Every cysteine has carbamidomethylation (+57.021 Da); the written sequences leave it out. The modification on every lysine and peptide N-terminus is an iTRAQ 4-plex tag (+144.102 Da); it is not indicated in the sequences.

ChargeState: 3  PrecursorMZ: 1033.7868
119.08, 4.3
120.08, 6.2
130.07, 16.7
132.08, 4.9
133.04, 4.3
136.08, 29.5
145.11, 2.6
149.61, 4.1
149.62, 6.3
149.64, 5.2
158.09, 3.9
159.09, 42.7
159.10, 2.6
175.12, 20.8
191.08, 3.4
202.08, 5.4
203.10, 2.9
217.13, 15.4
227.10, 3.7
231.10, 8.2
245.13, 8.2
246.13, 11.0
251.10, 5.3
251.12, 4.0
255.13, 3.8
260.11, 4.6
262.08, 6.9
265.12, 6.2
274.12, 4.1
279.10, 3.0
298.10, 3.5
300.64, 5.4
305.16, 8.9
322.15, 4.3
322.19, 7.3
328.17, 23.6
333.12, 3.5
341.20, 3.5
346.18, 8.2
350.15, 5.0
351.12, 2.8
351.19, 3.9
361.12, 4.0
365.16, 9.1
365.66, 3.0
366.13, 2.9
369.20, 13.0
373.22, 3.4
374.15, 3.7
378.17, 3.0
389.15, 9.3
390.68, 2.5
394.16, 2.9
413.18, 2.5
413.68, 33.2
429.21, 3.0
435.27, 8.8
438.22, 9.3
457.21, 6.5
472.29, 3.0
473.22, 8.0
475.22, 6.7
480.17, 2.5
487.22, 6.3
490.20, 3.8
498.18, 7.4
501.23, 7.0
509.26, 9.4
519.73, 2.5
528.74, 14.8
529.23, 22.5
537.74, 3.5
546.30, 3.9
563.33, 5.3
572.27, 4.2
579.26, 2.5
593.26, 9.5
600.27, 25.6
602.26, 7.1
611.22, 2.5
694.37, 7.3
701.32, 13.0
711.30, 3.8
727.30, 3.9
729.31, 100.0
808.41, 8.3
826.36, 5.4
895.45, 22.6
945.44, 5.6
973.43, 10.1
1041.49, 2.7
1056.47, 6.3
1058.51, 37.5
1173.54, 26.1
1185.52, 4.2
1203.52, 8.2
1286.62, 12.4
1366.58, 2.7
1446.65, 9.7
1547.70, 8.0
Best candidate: SHCAEPFTEYWTCLDYSNMQLFR (0.99)
Formula: C135[13C]3H195N34[15N]O41S3
Calculated mass: 3098.3483 Da
Mass error: -3.1 ppm
Cleavages seen: 21 of 22
Protein match: NADH dehydrogenase [ubiquinone] 1 alpha subcomplex subunit 8 (Ndufa8, Q9DCJ5)
Protein's organism: Mus musculus
Neutral mass: 3098.339 Da
Fragment assignments: b5 at 729.31, Imm-W at 159.09, y8 at 1058.51, b6 2+ at 413.68, Imm-Y at 136.08, y9 at 1173.54, b4 at 600.27, int PFT-H2O at 328.17, y7 at 895.45, b3 at 529.23, y1 at 175.12, int PF-CO at 217.13, b8-H2O 2+ at 528.74, b2 at 369.20, a5 at 701.32, y10 at 1286.62, int CL-CO at 246.13, b7 at 973.43, y11 at 1446.65, b9-H2O 2+ at 593.26, int CLD at 389.15, b5 2+ at 365.16, y2-NH3 at 305.16, y3 at 435.27, y6 at 808.41, int TE at 231.10, int PF at 245.13, b9 at 1203.52, int PFT at 346.18, y12 at 1547.70, int HCAE at 498.18, y2 at 322.19, y5 at 694.37, b9 2+ at 602.26, a3 at 501.23, int TC at 262.08, int EPFT at 475.22, b8-H2O at 1056.47, b7 2+ at 487.22, Imm-F at 120.08, b3 2+ at 265.12, a7 at 945.44, b6 at 826.36, int SN at 202.08, b4 2+ at 300.64, int YS at 251.10, y4 at 563.33, int YW at 350.15, int MQ at 260.11, Imm-C(cam) at 133.04, int YW-CO at 322.15, b9-H2O at 1185.52, a4 at 572.27, int CL at 274.12, int CAE at 361.12, b2-H2O at 351.19, y4-NH3 at 546.30, y1-NH3 at 158.09, int TCLD at 490.20, b5-H2O at 711.30, int EP at 227.10, int NMQ at 374.15, a2 at 341.20, int HC at 298.10, int SNM at 333.12, b8 2+ at 537.74, int DY at 279.10, int FTE at 378.17, int TEY at 394.16, int TE-CO at 203.10, int DYS at 366.13, b10 at 1366.58, y8-NH3 at 1041.49, cleaved tag at 145.11, int DYSN at 480.17

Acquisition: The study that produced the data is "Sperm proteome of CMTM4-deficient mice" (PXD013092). Species: Mus musculus. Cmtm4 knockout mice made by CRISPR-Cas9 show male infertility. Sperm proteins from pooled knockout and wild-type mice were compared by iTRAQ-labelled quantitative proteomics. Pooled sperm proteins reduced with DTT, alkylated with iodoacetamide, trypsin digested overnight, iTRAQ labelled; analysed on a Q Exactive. Sample details: material: sperm; itraq mix: Cmtm4 knockout and wild type. Protease used: trypsin. Analysis was carried out on Q Exactive.